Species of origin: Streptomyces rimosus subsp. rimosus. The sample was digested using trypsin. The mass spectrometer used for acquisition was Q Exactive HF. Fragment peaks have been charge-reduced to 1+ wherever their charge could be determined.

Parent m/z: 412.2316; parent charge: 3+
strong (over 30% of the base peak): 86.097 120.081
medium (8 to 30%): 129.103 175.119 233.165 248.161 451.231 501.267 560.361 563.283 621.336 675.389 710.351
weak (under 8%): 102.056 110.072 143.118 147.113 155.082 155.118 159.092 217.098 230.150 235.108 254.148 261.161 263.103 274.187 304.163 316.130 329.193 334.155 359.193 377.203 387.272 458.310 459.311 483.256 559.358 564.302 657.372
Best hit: KAETALGLFER
How sure: 0.99
PTMs: none; Error: +1.0 ppm; Explained intensity: 58%; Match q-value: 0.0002; Protein match: Phosphate acetyltransferase (pta, A0ABY3YY03); Species: Streptomyces rimosus; Stretches of unproven order: K1-A5, G7-L8
Identified fragments: 86.097 is imm(L/I), 102.056 is imm(E), 120.081 is imm(F), 175.119 is y1, 233.165 is int(LF-CO), 261.161 is int(LF), 304.163 is y2, 451.231 is y3, 483.256 is b5-H2O, 501.267 is b5, 621.336 is y5